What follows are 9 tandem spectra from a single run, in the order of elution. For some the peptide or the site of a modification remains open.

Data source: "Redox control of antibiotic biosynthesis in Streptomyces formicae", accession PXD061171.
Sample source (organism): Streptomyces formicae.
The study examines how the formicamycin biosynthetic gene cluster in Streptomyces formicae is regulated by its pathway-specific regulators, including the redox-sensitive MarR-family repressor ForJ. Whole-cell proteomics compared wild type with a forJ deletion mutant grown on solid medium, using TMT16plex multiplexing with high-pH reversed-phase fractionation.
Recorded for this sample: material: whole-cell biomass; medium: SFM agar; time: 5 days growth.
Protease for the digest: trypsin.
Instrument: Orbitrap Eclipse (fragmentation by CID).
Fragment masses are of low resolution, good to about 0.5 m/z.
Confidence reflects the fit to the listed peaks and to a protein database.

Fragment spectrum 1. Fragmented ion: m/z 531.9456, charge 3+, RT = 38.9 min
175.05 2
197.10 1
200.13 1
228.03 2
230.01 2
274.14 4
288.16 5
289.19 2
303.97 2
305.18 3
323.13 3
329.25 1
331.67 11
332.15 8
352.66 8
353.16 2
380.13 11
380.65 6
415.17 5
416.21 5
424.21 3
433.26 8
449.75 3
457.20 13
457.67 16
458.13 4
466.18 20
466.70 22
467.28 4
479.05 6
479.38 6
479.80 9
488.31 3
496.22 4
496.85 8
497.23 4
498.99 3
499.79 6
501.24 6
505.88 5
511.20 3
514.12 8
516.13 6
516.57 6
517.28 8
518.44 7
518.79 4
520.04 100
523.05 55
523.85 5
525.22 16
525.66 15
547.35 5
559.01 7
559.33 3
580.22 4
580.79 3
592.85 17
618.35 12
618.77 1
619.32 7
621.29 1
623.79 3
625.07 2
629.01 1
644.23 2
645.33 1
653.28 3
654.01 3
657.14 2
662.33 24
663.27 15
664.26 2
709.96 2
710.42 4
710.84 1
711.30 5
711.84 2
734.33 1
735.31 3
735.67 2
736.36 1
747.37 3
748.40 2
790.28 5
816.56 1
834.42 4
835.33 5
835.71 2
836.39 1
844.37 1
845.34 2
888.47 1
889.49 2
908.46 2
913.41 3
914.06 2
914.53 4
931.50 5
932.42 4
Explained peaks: 288.16 (y2 +LR), 416.21 (y3 +Q), 517.28 (y4 +T), 618.35 (y5 +T), 747.37 (y6 +E), 834.42 (y7 +S), 931.50 (y8 +P), 466.70 (y8 2+), 433.26 (b1 +(+304.21)-Q), 547.35 (b2 +N), 662.33 (b3 +D), 331.67 (b3 2+), 457.20 (y8-H2O 2+), 525.66 (prec-H2O 3+), 932.42 (y8 isotope)
Call: (+304.21)-QNDPSETTQLR selected as M+1 (very strong, 99%)
Cleavages seen: 9 of 10 | Order not fixed by the main ion series: L10-R11

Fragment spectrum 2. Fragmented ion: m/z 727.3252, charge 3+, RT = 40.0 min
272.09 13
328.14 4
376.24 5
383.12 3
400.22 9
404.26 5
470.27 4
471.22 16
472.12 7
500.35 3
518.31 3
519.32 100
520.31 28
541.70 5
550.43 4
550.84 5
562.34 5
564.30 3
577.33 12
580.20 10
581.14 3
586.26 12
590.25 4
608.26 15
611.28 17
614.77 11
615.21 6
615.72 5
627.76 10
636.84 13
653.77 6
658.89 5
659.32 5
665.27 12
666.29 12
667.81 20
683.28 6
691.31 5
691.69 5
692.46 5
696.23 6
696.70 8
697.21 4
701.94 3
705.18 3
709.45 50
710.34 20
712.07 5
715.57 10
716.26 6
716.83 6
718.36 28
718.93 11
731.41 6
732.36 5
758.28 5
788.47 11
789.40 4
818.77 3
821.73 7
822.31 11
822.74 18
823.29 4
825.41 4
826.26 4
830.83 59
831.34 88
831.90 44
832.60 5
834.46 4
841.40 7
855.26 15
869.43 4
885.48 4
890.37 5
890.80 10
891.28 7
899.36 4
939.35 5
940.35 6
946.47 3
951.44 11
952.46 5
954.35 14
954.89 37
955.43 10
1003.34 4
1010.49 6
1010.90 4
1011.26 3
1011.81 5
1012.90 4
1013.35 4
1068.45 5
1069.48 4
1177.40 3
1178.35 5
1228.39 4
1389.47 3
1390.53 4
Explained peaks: 272.09 (y2 +PR), 400.22 (y3 +Q), 471.22 (y4 +A), 608.26 (y5 +H), 665.27 (y6 +G), 825.41 (y7 +C(+57.02)), 939.35 (y8 +N), 470.27 (y8 2+), 1068.45 (y9 +E), 1228.39 (y10 +C(+57.02)), 614.77 (y10 2+), 696.70 (y11 2+ +Y), 830.83 (y14 2+ +PDG), 404.26 (b1 +(+304.21)-V), 519.32 (b2 +D), 731.41 (b4 +PD), 788.47 (b5 +G), 951.44 (b6 +Y), 855.26 (b12 2+), 890.80 (b13 2+ +A), 954.89 (b14 2+ +Q), 383.12 (y3-NH3), 590.25 (y5-H2O), 376.24 (a1), 822.31 (y14-NH3 2+ or y14-H2O 2+), 520.31 (b2 isotope), 789.40 (b5 isotope), 952.46 (b6 isotope), 1069.48 (y9 isotope)
Call: (+304.21)-VDPDGYC(+57.02)ENC(+57.02)GHAQPR selected as M+1 (very strong, 98%)
Cleavages seen: 13 of 15 | Order not fixed by the main ion series: P3-D4, P15-R16

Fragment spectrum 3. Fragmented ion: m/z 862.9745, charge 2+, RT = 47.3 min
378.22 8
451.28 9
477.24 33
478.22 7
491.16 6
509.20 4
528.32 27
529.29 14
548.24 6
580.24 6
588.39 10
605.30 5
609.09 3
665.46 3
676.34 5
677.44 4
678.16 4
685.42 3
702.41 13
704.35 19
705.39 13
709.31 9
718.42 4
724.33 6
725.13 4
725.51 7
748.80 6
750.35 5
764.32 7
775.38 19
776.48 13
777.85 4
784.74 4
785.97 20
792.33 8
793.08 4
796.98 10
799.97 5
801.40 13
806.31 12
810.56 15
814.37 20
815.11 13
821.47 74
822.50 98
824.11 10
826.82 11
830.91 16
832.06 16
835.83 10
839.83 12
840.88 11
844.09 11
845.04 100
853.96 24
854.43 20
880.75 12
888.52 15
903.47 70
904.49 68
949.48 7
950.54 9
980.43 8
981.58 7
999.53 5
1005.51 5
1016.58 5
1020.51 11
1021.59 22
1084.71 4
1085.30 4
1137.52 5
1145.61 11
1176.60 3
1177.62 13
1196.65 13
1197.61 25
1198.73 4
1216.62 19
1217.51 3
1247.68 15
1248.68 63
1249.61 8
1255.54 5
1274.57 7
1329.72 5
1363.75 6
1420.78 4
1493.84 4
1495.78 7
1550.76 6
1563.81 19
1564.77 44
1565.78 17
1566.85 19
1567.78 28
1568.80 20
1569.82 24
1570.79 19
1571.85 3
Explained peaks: 528.32 (y4), 724.33 (y6 +PV), 821.47 (y7 +P), 949.48 (y8 +Q), 1020.51 (y9 +A), 1176.60 (y11 +GV), 1247.68 (y12 +A), 477.24 (b2 +(+304.21)-GD), 548.24 (b3 +A), 605.30 (b4 +G), 704.35 (b5 +V), 775.38 (b6 +A), 903.47 (b7 +Q), 1196.65 (b10 +PPV), 676.34 (a5), 478.22 (b2 isotope)
Call: (+304.21)-GDAGVAQPPVPQQR selected as M+1 (moderate, 70%); else (+304.21)-GDAGVAQ(+0.98)PPVPQQR (very weak, 15%); else (+304.21)-GDAGVAQPPVPQ(+0.98)QR (very weak, 5%); else (+304.21)-GDAGVAQPPVPQQ(+0.98)R (very weak, 5%)
Either deamidation, or the instrument picked a heavier isotope.

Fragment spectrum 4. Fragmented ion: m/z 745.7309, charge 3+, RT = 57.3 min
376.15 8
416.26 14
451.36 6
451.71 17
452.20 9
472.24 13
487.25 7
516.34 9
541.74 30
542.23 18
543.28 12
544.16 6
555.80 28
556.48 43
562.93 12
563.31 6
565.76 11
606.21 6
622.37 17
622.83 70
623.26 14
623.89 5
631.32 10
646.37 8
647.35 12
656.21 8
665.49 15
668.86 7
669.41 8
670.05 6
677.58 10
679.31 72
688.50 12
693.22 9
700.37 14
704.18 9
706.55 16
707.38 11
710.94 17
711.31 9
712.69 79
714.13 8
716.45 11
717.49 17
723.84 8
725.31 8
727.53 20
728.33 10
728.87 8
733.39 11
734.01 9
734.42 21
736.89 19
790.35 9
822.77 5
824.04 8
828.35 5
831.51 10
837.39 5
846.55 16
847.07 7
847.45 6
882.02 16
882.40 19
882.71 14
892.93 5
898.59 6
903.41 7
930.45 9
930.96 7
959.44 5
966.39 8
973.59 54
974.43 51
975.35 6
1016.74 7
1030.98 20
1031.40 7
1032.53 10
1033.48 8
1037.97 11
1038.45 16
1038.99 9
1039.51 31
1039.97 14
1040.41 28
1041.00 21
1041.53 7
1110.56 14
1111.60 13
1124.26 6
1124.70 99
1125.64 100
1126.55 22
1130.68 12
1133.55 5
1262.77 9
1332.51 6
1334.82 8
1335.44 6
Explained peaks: 472.24 (y4), 898.59 (y8), 1124.70 (y10 +PE), 562.93 (y10 2+), 631.32 (y11 2+ +H), 376.15 (b1 +(+304.21)-A), 647.35 (b4 +EAA), 734.42 (b5 +S), 831.51 (b6 +P), 973.59 (b8 +AA), 1110.56 (b9 +H), 555.80 (b9 2+), 668.86 (b11 2+ +PE), 790.35 (b13 2+ +LE), 846.55 (b14 2+ +L), 882.40 (b15 2+ +A), 966.39 (b17 2+ +PA), 716.45 (b5-H2O or b12-H2O 2+), 930.45 (b16 2+ or y18 2+)
Call: (+304.21)-AEAASPAAHPELELAPAER selected as M+1 (very strong, 99%)
Cleavages seen: 11 of 18 | Order not fixed by the main ion series: E2-A4, P10-E11, L12-E13, P16-A17, E18-R19

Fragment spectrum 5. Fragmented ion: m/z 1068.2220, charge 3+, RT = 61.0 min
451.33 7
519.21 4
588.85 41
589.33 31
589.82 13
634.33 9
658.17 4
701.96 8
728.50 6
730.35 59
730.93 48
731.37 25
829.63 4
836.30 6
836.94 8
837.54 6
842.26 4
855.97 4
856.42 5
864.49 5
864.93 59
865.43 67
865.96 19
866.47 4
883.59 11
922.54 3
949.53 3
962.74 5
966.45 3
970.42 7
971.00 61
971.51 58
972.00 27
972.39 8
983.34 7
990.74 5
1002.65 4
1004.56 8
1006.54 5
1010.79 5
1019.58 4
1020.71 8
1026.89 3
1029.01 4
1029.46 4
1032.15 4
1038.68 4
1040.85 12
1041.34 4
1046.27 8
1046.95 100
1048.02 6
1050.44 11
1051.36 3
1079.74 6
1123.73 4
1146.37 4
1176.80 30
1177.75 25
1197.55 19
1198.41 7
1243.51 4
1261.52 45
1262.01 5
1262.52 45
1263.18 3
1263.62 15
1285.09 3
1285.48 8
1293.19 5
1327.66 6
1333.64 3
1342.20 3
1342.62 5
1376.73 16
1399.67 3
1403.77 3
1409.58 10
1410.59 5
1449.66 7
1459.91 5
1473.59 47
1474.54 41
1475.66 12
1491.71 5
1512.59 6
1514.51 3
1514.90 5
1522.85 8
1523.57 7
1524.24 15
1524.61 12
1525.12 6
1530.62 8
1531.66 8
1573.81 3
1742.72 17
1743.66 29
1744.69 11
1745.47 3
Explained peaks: 451.33 (y1 +K(+304.21)), 883.59 (y2 +K(+304.21)), 1079.74 (y4 +PV), 1176.80 (y5 +P), 588.85 (y5 2+), 1459.91 (y8 +GPE), 730.35 (y8 2+), 865.43 (y11 2+ +GPD), 922.54 (y12 2+ +D), 971.00 (y13 2+ +P), 1342.20 (y19 2+), 1399.67 (y20 2+ +D), 519.21 (b2 +(+304.21)-VD), 634.33 (b3 +D), 983.34 (b6 +TTM(+15.99)), 1146.37 (b7 +Y), 1261.52 (b8 +D), 1473.59 (b10 +PD), 1530.62 (b11 +G), 1742.72 (b13 +PD), 1243.51 (b8-H2O), 1177.75 (y5 isotope), 1474.54 (b10 isotope), 1531.66 (b11 isotope)
Call: (+304.21)-VDDTTM(+15.99)YDPDGPDGPEPPVK(+304.21)K(+304.21) selected as M+1 (very strong, 99%)
Cleavages seen: 14 of 20 | Order not fixed by the main ion series: T4-M6, P12-D13, G14-E16, P18-V19

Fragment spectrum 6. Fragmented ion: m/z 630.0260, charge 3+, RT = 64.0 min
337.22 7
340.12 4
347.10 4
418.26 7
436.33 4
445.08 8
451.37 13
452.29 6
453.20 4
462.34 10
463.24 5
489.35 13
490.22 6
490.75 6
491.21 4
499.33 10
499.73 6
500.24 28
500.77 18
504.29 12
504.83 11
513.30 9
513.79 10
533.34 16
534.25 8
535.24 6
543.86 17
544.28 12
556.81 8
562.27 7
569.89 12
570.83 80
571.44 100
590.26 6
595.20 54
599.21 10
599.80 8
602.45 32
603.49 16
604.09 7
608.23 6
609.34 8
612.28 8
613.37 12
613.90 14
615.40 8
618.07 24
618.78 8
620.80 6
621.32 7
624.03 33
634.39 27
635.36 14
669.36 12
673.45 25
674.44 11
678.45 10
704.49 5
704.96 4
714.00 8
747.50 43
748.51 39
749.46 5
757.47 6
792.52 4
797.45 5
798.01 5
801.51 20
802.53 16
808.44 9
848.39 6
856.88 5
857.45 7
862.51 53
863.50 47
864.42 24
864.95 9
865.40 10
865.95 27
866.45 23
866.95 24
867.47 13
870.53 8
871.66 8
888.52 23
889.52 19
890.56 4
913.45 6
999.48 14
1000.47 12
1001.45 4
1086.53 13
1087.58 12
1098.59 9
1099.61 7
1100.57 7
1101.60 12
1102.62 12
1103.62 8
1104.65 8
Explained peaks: 462.34 (y4), 533.34 (y5 +A), 634.39 (y6 +T), 747.50 (y7 +I), 862.51 (y8 +D), 999.48 (y9 +H), 500.24 (y9 2+), 1086.53 (y10 +S), 543.86 (y10 2+), 418.26 (b1 +(+304.21)-L), 489.35 (b2 +A), 602.45 (b3 +L), 673.45 (b4 +A), 801.51 (b5 +Q), 888.52 (b6 +S), 513.79 (b7 2+ +H), 570.83 (b8 2+ +D), 870.53 (b6-H2O), 624.03 (prec-H2O 3+), 603.49 (b3 isotope), 635.36 (y6 isotope), 674.44 (b4 isotope)
Call: (+304.21)-LALAQSHDITASVTR selected as M+1 (very strong, 98%)
Cleavages seen: 11 of 14 | Order not fixed by the main ion series: S12-R15

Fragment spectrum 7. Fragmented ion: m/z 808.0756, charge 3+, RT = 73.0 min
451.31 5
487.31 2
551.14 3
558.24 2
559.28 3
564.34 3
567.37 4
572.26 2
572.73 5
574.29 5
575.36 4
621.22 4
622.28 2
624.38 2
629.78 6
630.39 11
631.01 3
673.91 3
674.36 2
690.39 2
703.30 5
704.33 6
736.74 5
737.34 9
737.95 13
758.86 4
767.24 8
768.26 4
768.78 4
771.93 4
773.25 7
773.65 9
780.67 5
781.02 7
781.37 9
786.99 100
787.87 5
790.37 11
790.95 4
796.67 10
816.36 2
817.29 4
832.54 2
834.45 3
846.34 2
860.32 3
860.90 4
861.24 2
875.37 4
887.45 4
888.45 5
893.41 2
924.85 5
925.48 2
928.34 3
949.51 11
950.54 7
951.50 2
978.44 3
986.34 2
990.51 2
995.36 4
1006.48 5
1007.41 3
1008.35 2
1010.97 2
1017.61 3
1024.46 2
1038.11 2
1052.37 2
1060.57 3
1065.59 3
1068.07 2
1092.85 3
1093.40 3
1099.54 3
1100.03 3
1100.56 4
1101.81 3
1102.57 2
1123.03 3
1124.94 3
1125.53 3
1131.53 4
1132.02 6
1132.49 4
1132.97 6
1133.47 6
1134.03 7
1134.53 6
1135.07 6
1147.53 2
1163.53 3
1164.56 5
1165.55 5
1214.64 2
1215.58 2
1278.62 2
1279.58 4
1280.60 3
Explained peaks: 487.31 (y4), 574.29 (y5 +S), 887.45 (y8 +ALE), 1163.53 (y10 +M(+15.99)E), 1278.62 (y11 +D), 737.34 (y13 2+ +GH), 567.37 (b2 +(+304.21)-YV), 624.38 (b3 +G), 834.45 (b5 +PI), 949.51 (b6 +D), 1006.48 (b7 +G), 950.54 (b6 isotope), 1007.41 (b7 isotope)
Call: (+304.21)-YVGPIDGHDM(+15.99)EALESALQR selected as M+1 (moderate, 70%); else (+304.21)-YVGPIDGHDM(+15.99)EALESALQ(+0.98)R (very weak, 15%)
Either deamidation, or the instrument picked a heavier isotope.

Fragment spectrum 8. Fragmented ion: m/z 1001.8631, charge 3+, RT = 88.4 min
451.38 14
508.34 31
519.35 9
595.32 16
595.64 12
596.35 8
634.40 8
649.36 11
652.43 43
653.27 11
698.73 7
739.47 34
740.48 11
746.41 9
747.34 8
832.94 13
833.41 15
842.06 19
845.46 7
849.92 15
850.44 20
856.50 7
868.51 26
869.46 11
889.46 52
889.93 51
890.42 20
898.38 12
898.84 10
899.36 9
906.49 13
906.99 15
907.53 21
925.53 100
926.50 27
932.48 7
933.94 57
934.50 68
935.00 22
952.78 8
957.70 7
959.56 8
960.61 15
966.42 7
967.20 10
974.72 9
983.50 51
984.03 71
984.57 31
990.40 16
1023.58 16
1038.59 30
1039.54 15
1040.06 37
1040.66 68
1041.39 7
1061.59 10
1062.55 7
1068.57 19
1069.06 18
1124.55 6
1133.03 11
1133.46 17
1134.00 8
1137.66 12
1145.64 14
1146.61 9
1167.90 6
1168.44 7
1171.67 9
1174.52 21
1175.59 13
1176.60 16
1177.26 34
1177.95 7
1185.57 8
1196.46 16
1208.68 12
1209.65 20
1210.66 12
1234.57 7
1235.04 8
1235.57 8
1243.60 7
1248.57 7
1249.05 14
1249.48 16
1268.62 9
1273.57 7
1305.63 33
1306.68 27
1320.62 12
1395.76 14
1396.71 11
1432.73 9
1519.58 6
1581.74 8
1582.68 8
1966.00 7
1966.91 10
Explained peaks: 451.38 (y1 +K(+304.21)), 508.34 (y2 +G), 595.32 (y3 +S), 652.43 (y4 +G), 739.47 (y5 +S), 868.51 (y6 +E), 925.53 (y7 +G), 1038.59 (y8 +L), 1137.66 (y9 +V), 1208.68 (y10 +A), 746.41 (b5), 1023.58 (b7 +NY), 1209.65 (b9 +SV), 1395.76 (b11 +DA), 1581.74 (b13 +GE), 842.06 (b14 2+ +T), 933.94 (b16 2+ +LA), 1966.00 (b17 +V), 983.50 (b17 2+), 1040.06 (b18 2+ +L), 1068.57 (b19 2+ +G), 1133.03 (b20 2+ +E), 1176.60 (b21 2+ +S), 1248.57 (b23 2+ +GS), 634.40 (y4-H2O), 850.44 (y6-H2O), 907.53 (y7-H2O), 832.94 (b14-H2O 2+), 974.72 (b17-H2O 2+), 898.38 (b15 2+ or y16 2+), 653.27 (y4 isotope), 740.48 (y5 isotope), 869.46 (y6 isotope), 926.50 (y7 isotope), 1039.54 (y8 isotope), 1210.66 (b9 isotope), 1396.71 (b11 isotope), 1582.68 (b13 isotope), 1966.91 (b17 isotope)
Call: (+304.21)-AVN(+0.98)GVNYSVDAGETLAVLGESGSGK(+304.21) (strong, 90%)
Precursor error: -0.6 ppm | Cleavages seen: 16 of 24 | Order not fixed by the main ion series: A1-V5, N6-Y7, S8-V9, D10-A11, G12-E13

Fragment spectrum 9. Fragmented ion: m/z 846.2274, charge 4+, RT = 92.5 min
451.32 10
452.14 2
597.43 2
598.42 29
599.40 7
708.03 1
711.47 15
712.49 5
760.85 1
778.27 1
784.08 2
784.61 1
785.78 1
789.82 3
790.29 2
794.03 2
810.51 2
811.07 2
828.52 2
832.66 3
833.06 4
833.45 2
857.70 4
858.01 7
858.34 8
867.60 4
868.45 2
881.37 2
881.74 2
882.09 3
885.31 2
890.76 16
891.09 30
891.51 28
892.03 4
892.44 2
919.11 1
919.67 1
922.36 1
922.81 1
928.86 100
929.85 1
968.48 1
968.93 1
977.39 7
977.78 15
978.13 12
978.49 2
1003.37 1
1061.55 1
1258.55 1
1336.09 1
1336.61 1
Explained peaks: 451.32 (y1 +K(+304.21)), 598.42 (y2 +F), 711.47 (y3 +L), 810.51 (y4 +V), 867.60 (y5 +G), 891.51 (b10 2+), 789.82 (b17 3+), 891.09 (b20 3+ +FGV), 928.86 (b21 3+ +L), 977.78 (b22 3+ +F), 452.14 (y1 isotope), 599.40 (y2 isotope), 712.49 (y3 isotope), 868.45 (y5 isotope)
Call: (+304.21)-DK(+304.21)PPWEAHVLPGADGTSFGVLFK(+304.21) selected as M+1 (very strong, 99%)
Cleavages seen: 7 of 22 | Order not fixed by the main ion series: D1-L10, P11-S17